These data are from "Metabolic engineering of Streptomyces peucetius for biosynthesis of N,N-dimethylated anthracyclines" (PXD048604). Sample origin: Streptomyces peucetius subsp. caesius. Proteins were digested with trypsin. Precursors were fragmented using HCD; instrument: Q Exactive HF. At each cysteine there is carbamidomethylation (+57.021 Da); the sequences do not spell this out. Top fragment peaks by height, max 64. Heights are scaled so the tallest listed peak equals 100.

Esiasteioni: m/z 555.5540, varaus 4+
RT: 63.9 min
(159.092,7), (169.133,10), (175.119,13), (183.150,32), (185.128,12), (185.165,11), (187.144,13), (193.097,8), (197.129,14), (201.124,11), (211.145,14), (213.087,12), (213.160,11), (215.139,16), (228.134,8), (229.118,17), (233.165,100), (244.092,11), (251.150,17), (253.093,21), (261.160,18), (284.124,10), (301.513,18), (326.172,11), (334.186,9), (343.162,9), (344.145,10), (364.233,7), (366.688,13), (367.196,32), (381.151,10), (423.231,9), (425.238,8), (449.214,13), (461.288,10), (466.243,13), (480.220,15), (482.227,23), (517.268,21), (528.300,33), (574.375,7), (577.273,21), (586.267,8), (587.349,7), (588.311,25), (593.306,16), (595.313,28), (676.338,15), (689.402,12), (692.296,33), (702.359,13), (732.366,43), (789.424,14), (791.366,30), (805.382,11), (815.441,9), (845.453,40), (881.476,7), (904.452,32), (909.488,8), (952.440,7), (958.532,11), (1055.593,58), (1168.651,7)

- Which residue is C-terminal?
  K (lysine).

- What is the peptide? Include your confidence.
  1) FLDPVHDGAVLPILHLN[Deamidated]GYK, probability 98%

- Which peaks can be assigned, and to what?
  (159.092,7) n/a, (169.133,10) internal PV-CO, (175.119,13) n/a, (183.150,32) internal LP-CO, (185.128,12) n/a, (185.165,11) internal VL-CO, (187.144,13) n/a, (193.097,8) n/a, (197.129,14) internal PV, (201.124,11) internal LD-CO, (211.145,14) internal LP, (213.087,12) internal DP, (213.160,11) internal VL, (215.139,16) n/a, (228.134,8) internal GAV, (229.118,17) internal LD, (233.165,100) a2, (244.092,11) internal DGA, (251.150,17) internal LH, (253.093,21) internal HD, (261.160,18) b2, (284.124,10) n/a, (301.513,18) n/a, (326.172,11) internal LDP, (334.186,9) internal PVH, (343.162,9) internal DGAV, (344.145,10) n/a, (364.233,7) internal ILH, (366.688,13) y6^2, (367.196,32) y3, (381.151,10) internal HDGA, (423.231,9) y7^2, (425.238,8) internal LDPV, (449.214,13) internal DPVH, (461.288,10) internal PILH, (466.243,13) n/a, (480.220,15) n/a, (482.227,23) y4, (517.268,21) b10-H2O^2, (528.300,33) y9^2, (574.375,7) internal PILHL, (577.273,21) internal PVHDGA, (586.267,8) n/a, (587.349,7) n/a, (588.311,25) n/a, (593.306,16) n/a, (595.313,28) y5, (676.338,15) n/a, (689.402,12) internal PILHLN[Deamidated], (692.296,33) n/a, (702.359,13) n/a, (732.366,43) y6, (789.424,14) n/a, (791.366,30) n/a, (805.382,11) n/a, (815.441,9) y15-H2O^2, (845.453,40) y7, (881.476,7) n/a, (904.452,32) n/a, (909.488,8) n/a, (952.440,7) b9, (958.532,11) y8, (1055.593,58) y9, (1168.651,7) n/a

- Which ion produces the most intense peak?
  At m/z 233.165 the ion is a2, which denotes the first 2 residues (FL), charge 1+, minus CO.